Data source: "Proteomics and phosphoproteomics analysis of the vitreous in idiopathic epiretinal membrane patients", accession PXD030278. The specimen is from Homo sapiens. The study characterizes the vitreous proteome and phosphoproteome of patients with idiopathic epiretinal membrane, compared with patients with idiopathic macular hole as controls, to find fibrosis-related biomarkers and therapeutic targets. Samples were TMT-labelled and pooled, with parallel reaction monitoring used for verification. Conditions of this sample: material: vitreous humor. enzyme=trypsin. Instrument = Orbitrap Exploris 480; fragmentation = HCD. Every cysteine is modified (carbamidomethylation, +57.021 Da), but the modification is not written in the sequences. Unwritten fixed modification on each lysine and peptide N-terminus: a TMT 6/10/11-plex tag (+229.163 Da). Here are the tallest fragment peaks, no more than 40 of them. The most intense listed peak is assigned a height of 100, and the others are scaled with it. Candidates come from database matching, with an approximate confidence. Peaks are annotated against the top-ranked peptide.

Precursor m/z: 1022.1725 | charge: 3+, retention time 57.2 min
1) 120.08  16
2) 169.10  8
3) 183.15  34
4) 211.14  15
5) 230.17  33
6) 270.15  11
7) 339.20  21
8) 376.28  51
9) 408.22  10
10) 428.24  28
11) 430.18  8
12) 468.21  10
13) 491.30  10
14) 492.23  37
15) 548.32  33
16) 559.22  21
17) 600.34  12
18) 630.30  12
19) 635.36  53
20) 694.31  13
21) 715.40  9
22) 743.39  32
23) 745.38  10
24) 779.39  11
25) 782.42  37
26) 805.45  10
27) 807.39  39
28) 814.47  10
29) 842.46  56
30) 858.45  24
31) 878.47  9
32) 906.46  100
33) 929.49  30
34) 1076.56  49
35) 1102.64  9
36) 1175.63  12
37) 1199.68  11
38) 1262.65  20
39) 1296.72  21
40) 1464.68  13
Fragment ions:
y1 +K 376.28
y2 +D 491.30
y3 +G 548.32
y4 +S 635.36
y5 +F 782.42
y6 +F 929.49
y7 +F 1076.56
y8 +V 1175.63
y9 +S 1262.65
b2 +M(ox)D 492.23
b3 +W(ox) 694.31
b4 +L 807.39
b5 +V 906.46
b10 1464.68
y11-H2O^2 743.39
b2-CH4SO 428.24
b3-CH4SO 630.30
b5-CH4SO 842.46
a4 779.39
a5 878.47
PA internal 169.10
PI-CO internal 183.15
PI internal 211.14
PAT internal 270.15
PIQ internal 339.20
PATCE internal 559.22
imm F 120.08
intact tag 230.17
Ranked matches:
1. M(ox)DW(ox)LVPATCEPIQSVFFFSGDK [0.90]
Mods: oxidation on M1 and oxidation on W3
Monoisotopic mass: 3063.5128 Da
Mass error: -5.6 ppm
Protein match: Vitronectin (VTN, P04004)
Location: 422-443
Taxon: Homo sapiens
Measured neutral mass: 3063.496 Da